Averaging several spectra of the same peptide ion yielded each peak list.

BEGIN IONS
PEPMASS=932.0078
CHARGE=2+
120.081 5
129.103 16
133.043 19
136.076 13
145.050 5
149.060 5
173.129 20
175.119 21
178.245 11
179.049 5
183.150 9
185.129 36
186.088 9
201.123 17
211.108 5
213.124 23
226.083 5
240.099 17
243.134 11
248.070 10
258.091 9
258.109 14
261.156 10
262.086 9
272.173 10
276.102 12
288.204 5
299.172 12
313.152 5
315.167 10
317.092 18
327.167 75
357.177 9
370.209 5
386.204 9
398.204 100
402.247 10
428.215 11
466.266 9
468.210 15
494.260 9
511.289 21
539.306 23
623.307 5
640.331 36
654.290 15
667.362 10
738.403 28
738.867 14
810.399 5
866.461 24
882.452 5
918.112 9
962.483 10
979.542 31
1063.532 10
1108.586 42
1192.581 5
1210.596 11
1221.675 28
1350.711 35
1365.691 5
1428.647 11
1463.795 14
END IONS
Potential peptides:
1. TLNALEIELQAQHNLR (confidence 0.99)
Modifications: none; Calculated monoisotopic mass: 1862.0010 Da; Intensity explained: 29%; Bonds covered: 12 of 15; Order not fixed by the main ion series: T1-A4
Peak assignments:
* 1108.586 = y(9)
* 1350.711 = y(11)
* 979.542 = y(8)
* 738.403 = y(6)
* 1221.675 = y(10)
* 866.461 = y(7)
* 539.306 = y(4)
* 175.119 = y(1)
* 1463.795 = y(12)
* 299.172 = LNA internal
* 428.215 = NALE internal
* 667.362 = y(5)
* 402.247 = y(3)
* 288.204 = y(2)

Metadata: This one is from Homo sapiens. MS/MS fragmentation: HCD.